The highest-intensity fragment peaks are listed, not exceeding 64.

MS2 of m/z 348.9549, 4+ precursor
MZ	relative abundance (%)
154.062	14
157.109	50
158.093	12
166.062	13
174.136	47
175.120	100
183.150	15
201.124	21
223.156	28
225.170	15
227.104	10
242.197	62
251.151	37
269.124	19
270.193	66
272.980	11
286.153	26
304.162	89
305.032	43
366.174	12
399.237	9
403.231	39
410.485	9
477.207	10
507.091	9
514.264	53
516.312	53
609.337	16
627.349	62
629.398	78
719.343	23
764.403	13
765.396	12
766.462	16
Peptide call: RIEDIHLLVER 0.50; alternatively RIEDLHLLVER 0.50
Fragment annotation under the best match: 157.109 y1-H2O, 158.093 y1-NH3, 175.120 y1, 223.156 internal-IH-CO, 242.197 a2, 251.151 internal-IH, 270.193 b2, 286.153 y2-H2O, 304.162 y2, 399.237 b3, 403.231 y3, 514.264 b4, 516.312 y4, 609.337 b5-H2O, 627.349 b5, 629.398 y5, 764.403 b6, 766.462 y6

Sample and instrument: The study covers Homo sapiens and Mus musculus. The study develops an improved cisterna magna sampling method that yields larger volumes of blood-free cerebrospinal fluid from individual mice. Mouse CSF from wild-type mice at 3, 6 and 12 months, including repeated sampling of the same mice, was profiled by label-free proteomics and compared with human CSF from subjects without neurological disease. Sample conditions: clinical group: no history of neurological disease; material: cerebrospinal fluid. The protease used was trypsin. Spectra were recorded on Q Exactive using HCD fragmentation.